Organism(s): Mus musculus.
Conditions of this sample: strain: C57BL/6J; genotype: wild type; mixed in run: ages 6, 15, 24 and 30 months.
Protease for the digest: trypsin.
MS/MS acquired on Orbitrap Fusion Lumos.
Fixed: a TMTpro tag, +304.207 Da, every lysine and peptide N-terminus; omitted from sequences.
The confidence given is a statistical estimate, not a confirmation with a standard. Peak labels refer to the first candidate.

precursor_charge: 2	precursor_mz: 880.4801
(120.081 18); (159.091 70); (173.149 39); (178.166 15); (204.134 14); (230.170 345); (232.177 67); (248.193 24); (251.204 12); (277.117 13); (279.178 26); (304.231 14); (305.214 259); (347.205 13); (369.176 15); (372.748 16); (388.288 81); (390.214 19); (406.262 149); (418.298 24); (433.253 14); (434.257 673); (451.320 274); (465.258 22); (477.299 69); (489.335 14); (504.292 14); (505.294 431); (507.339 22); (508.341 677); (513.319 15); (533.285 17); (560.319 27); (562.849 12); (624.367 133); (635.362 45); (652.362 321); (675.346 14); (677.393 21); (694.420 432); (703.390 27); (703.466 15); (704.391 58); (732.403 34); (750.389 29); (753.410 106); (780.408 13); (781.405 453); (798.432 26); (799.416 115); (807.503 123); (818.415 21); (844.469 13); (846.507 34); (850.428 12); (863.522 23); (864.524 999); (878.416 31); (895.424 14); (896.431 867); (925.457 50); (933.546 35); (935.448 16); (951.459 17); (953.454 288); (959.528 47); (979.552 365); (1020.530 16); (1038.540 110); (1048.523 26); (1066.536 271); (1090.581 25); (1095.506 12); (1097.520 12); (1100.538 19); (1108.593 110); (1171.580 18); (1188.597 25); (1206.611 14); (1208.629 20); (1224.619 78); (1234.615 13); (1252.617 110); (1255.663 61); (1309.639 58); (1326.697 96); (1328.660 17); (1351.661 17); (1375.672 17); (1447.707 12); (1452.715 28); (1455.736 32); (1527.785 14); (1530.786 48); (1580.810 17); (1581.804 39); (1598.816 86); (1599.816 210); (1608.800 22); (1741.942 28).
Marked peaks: 120.081 F immonium | 159.091 W immonium | 277.117 int(FE) | 305.214 intact tag | 406.262 a1 | 434.257 b1 | 451.320 y1 | 477.299 a2 | 505.294 b2 | 508.341 y2 | 624.367 a3 | 652.362 b3 | 677.393 y3-NH3 | 694.420 y3 | 753.410 a4 | 781.405 b4 | 807.503 y4 | 864.524 y5 | 878.416 b5-H2O | 896.431 b5 | 925.457 a6 | 935.448 b6-H2O | 953.454 b6 | 979.552 y6 | 1038.540 a7 | 1048.523 b7-H2O | 1066.536 b7 | 1090.581 y7-H2O | 1108.593 y7 | 1224.619 a8 | 1234.615 b8-H2O | 1252.617 b8 | 1255.663 y8 | 1309.639 b9 | 1326.697 y9
Proposed peptides:
* EAFEN(+0.98)GLWGK (confidence 0.99)
Calculated mass: 1758.9438 Da | Precursor mass error: +1.1 ppm | Matched intensity: 78% | Bond coverage: 9 of 9 | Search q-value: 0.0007 | From protein: Cytosolic 10-formyltetrahydrofolate dehydrogenase (Aldh1l1, Q8R0Y6) | Protein's organism: Mus musculus | Neutral mass: 1758.946 Da